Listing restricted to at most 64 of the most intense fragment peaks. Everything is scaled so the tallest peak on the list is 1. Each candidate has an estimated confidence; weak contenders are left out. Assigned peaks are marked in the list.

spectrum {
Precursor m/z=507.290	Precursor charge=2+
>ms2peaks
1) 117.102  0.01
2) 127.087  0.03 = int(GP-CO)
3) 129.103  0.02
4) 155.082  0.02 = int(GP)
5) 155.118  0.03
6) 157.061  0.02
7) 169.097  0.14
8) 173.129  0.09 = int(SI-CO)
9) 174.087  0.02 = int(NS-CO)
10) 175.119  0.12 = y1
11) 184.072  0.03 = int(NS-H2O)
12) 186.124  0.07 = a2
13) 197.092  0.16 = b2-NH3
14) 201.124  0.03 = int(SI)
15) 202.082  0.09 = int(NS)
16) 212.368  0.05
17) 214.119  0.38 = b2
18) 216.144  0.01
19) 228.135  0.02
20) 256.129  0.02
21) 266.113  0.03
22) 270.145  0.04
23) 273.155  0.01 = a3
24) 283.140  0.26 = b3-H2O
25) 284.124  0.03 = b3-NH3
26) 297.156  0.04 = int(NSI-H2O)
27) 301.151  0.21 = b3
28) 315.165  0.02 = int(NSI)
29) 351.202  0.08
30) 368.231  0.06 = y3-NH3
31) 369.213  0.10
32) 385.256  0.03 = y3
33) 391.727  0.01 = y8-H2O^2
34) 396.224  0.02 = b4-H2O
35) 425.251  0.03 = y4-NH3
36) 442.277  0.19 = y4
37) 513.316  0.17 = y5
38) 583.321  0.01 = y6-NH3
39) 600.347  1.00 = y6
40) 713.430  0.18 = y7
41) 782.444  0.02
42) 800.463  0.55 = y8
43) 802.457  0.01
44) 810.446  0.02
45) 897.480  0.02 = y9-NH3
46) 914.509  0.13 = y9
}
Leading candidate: VNSISAGPIR
Estimated probability: 0.99
Modifications: none; Formula: C43H76N14O14; Theoretical neutral mass: 1012.5665 Da; Explained intensity: 87%; Backbone bonds with an ion: 8 of 9; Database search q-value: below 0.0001; Source protein: Enoyl-[acyl-carrier-protein] reductase [NADH] FabI (fabI, P54616); Location: 186-195; Taxon: Bacillus subtilis; Observed mass: 1012.565 Da

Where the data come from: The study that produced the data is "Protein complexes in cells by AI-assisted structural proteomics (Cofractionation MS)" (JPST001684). Source species: Bacillus subtilis subsp. subtilis str. 168. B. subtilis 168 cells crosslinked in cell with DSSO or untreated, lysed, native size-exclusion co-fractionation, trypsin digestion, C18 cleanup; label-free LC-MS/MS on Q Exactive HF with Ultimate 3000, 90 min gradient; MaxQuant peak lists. Experimental condition: strain: 168. Proteins were proteolysed with trypsin.